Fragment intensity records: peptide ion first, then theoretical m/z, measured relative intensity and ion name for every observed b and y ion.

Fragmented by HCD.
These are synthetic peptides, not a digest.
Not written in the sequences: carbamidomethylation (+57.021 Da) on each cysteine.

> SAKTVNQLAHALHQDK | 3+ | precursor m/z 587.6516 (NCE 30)
147.113;21% "y1"
159.076;12% "b2"
262.140;13% "y2"
287.171;4% "b3"
356.193;3% "y6^2"
365.198;5% "b7^2"
388.219;11% "b4"
390.198;4% "y3"
421.740;3% "b8^2"
424.722;19% "y7^2"
460.241;4% "y8^2"
516.783;9% "y9^2"
525.788;10% "b10^2"
527.257;14% "y4"
561.307;5% "b11^2"
637.834;21% "y11^2"
640.341;12% "y5"
686.378;8% "b13^2"
687.368;31% "y12^2"
711.378;29% "y6"
729.389;29% "b7"
737.892;100% "y13^2"
801.939;27% "y14^2"
807.921;10% "b15^2"
848.437;21% "y7"
913.510;3% "b9"
919.474;20% "y8"

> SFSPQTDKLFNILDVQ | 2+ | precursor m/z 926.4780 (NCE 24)
147.076;50% "y1"
235.108;8% "b2"
246.145;43% "y2"
322.140;8% "b3"
361.172;20% "y3"
419.193;1% "b4"
474.256;30% "y4"
547.251;3% "b5"
587.340;6% "y5"
633.312;12% "b11^2"
648.299;3% "b6"
689.854;30% "b12^2"
701.383;7% "y6"
717.385;1% "y12^2"
746.396;11% "b13^2"
763.326;4% "b7"
765.912;41% "y13^2"
803.909;100% "b14^2"
809.428;12% "y14^2"
848.451;4% "y7"
853.443;34% "b15^2"
891.421;4% "b8"
961.535;1% "y8"
1004.505;10% "b9"
1089.630;2% "y9"
1151.573;15% "b10"
1204.657;3% "y10"
1265.616;11% "b11"
1305.705;3% "y11"
1378.700;25% "b12"
1433.763;1% "y12"
1491.784;21% "b13"
1530.816;4% "y13"
1606.811;21% "b14"
1617.848;1% "y14"
1705.880;10% "b15"

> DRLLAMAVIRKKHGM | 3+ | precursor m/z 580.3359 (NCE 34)
150.058;43% "y1"
207.080;17% "y2"
272.135;9% "b2"
344.139;53% "y3"
386.213;5% "b7^2"
435.261;5% "y7^2"
472.234;7% "y4"
498.303;15% "b4"
569.341;23% "b5"
570.340;18% "b10^2"
600.329;14% "y5"
621.352;17% "y11^2"
634.387;19% "b11^2"
677.894;11% "y12^2"
698.435;100% "b12^2"
700.381;15% "b6"
734.436;17% "y13^2"
766.964;14% "b13^2"
771.418;17% "b7"
869.514;12% "y7"
870.487;11% "b8"